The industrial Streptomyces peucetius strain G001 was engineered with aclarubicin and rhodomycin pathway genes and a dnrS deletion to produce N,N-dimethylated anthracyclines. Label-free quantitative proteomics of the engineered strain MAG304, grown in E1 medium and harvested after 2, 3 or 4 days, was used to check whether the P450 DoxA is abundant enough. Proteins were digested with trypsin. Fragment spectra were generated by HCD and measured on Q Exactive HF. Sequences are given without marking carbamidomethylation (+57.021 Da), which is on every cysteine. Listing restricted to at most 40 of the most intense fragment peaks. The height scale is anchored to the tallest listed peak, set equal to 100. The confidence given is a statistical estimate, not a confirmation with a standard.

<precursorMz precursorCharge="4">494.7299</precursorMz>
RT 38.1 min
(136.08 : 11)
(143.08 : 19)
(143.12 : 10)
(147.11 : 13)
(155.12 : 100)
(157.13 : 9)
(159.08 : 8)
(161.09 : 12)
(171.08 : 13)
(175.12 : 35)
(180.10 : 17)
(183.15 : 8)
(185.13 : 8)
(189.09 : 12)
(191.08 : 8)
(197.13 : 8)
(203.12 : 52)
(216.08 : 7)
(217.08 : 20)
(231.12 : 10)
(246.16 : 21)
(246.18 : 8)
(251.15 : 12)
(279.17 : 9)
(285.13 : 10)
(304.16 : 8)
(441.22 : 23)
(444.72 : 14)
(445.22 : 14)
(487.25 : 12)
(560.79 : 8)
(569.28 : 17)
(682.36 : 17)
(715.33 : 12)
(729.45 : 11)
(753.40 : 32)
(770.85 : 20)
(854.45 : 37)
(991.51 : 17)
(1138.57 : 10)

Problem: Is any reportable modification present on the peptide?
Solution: No reportable modification.

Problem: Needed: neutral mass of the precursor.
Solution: Using (m/z − 1.00728) × 4, the mass is 1974.890 Da.

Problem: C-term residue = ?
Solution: Arginine, written R.

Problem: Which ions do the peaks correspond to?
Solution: 175.12 = y1, 304.16 = y2, 441.22 = y3, 569.28 = y4, 682.36 = y5, 753.40 = y6, 854.45 = y7, 991.51 = y8, 1138.57 = y9, 715.33 = y11^2, 231.12 = b2, 487.25 = y8-H2O^2, 560.79 = y9-H2O^2, 770.85 = y12-NH3^2, 203.12 = a2, 157.13 = int. AL-CO, 161.09 = int. ST-CO, 171.08 = int. ST-H2O, 185.13 = int. AL, 189.09 = int. ST, 285.13 = int. FH

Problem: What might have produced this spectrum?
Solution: {"VMSTQCMFHTALQHER": "very high"}

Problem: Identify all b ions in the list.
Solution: b2.

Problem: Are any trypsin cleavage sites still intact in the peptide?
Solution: No.

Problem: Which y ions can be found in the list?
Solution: y1, y2, y3, y4, y5, y6, y7, y8, y9 and y11.

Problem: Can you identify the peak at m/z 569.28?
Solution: m/z 569.28: y4, the last 4 residues (QHER), charge 1+.